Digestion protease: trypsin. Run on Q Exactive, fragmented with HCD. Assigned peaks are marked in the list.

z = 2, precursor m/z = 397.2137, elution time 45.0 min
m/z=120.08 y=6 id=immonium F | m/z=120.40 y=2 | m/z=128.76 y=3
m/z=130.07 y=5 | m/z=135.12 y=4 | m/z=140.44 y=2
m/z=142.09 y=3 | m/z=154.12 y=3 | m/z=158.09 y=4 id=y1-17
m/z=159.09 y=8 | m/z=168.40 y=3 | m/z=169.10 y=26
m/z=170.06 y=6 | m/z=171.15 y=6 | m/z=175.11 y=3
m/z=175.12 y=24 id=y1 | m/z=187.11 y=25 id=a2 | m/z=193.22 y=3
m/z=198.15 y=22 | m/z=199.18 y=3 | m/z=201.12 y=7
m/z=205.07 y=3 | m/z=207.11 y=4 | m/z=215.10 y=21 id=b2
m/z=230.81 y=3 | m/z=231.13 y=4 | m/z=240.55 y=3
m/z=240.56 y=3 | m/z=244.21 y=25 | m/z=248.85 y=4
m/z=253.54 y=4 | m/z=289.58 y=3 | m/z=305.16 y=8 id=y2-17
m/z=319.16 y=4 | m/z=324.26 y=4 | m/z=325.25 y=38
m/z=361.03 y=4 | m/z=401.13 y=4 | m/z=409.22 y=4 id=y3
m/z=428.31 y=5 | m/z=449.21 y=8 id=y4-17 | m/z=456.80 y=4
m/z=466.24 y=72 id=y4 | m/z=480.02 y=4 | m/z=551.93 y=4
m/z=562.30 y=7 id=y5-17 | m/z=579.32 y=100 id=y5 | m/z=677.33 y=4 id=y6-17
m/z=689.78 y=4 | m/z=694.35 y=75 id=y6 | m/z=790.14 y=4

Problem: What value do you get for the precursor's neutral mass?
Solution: 792.413 Da [(m/z − 1.00728) × 2].

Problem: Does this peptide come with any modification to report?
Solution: No, nothing to report.

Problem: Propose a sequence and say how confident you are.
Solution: VDLGSFR
Probability: 99%